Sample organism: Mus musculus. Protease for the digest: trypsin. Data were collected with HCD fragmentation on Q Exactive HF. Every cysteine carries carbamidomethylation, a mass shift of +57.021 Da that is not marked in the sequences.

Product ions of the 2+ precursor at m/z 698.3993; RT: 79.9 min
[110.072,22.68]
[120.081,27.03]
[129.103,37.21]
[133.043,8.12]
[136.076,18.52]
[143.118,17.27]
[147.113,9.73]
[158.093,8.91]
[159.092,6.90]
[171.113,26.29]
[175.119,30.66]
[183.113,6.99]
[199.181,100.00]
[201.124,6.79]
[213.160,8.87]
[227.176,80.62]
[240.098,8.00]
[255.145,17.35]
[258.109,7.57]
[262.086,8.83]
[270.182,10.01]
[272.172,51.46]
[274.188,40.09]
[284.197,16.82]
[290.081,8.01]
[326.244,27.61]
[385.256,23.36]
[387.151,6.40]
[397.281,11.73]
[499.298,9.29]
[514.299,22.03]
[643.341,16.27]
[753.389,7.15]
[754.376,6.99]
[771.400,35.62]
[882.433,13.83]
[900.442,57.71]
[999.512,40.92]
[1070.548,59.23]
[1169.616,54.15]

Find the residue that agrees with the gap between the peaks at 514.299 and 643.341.
Spacing 129.042 -> glutamate (E), residue mass 129.043.

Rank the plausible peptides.
LIVAVEQEEIPR [0.99]

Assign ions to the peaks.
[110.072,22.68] n/a
[120.081,27.03] n/a
[129.103,37.21] n/a
[133.043,8.12] n/a
[136.076,18.52] n/a
[143.118,17.27] int(VA-CO)
[147.113,9.73] n/a
[158.093,8.91] y(1)-NH3+
[159.092,6.90] n/a
[171.113,26.29] int(VA)
[175.119,30.66] y(1)+
[183.113,6.99] n/a
[199.181,100.00] a(2)+
[201.124,6.79] n/a
[213.160,8.87] int(IV)
[227.176,80.62] b(2)+
[240.098,8.00] int(EQ-H2O)
[255.145,17.35] y(2)-NH3+
[258.109,7.57] int(EQ)
[262.086,8.83] n/a
[270.182,10.01] int(VAV)
[272.172,51.46] y(2)+
[274.188,40.09] n/a
[284.197,16.82] int(IVA)
[290.081,8.01] n/a
[326.244,27.61] b(3)+
[385.256,23.36] y(3)+
[387.151,6.40] int(EQE)
[397.281,11.73] b(4)+
[499.298,9.29] n/a
[514.299,22.03] y(4)+
[643.341,16.27] y(5)+
[753.389,7.15] y(6)-H2O+
[754.376,6.99] y(6)-NH3+
[771.400,35.62] y(6)+
[882.433,13.83] y(7)-H2O+
[900.442,57.71] y(7)+
[999.512,40.92] y(8)+
[1070.548,59.23] y(9)+
[1169.616,54.15] y(10)+

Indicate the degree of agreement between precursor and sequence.
From the calculated m/z, 698.3957, an error of +5.1 ppm follows.

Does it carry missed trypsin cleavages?
None.

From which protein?
L-2-hydroxyglutarate dehydrogenase, mitochondrial (L2hgdh, Q91YP0), residues 138 to 149.

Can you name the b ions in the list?
b2, b3 and b4.